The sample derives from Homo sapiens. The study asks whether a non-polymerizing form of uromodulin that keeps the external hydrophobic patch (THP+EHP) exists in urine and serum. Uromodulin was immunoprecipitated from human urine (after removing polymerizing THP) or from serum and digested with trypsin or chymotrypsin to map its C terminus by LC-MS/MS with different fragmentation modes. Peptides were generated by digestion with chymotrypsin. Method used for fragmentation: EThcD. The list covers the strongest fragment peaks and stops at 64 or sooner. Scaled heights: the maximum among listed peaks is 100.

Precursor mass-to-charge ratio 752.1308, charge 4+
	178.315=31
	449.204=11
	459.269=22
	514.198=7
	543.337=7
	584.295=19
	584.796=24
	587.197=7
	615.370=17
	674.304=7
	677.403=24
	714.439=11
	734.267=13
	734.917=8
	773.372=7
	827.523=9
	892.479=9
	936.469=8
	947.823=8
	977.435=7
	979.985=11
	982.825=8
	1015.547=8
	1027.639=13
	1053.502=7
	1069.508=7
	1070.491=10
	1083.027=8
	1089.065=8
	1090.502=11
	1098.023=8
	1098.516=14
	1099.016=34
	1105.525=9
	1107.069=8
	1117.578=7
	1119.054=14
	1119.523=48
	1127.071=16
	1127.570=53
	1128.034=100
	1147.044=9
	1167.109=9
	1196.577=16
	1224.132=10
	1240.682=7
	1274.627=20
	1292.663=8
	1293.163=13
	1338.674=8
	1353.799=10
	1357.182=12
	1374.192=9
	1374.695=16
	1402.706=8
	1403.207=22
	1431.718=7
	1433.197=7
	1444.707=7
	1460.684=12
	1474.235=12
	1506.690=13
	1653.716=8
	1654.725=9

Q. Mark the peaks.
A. y20++ = 1098.516; z5 = 674.304; z6 +V = 773.372; z8 +M[+15.9949]G = 977.435; z14 = 1653.716; z20++ = 1090.502; z21++ +I = 1147.044; z22++ +V = 1196.577; z23++ +R = 1274.627; z24++ +K = 1338.674; z25++ +A = 1374.192; z26++ +G = 1402.706; c5 = 459.269; c6 +R = 615.370; c7 +V = 714.439; c8 +I = 827.523; c10 +IS = 1027.639; c14 = 1353.799; c14++ = 677.403; c15++ +D = 734.917; c18++ +APM[+15.9949] = 892.479; c20++ +FV = 1015.547; c21++ +M[+15.9949] = 1089.065; c22++ +G = 1117.578; c23++ +V = 1167.109; c24++ +N = 1224.132; c25++ +H = 1292.663; c26++ +E = 1357.182; c27+++ +K = 947.823; z14+H = 1654.725; y20++ isotope = 1099.016; c25++ isotope = 1293.163; z25++ isotope = 1374.695; z26++ isotope = 1403.207

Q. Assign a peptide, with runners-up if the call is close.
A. QGGAKRVIISAPSADAPM[+15.9949]FVM[+15.9949]GVNHEKY
Est. probability: 99%

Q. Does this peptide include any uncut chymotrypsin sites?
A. The number of missed sites is 1: after F19.

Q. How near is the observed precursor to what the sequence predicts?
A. theoretical_mz=752.1298; error=+1.4 ppm.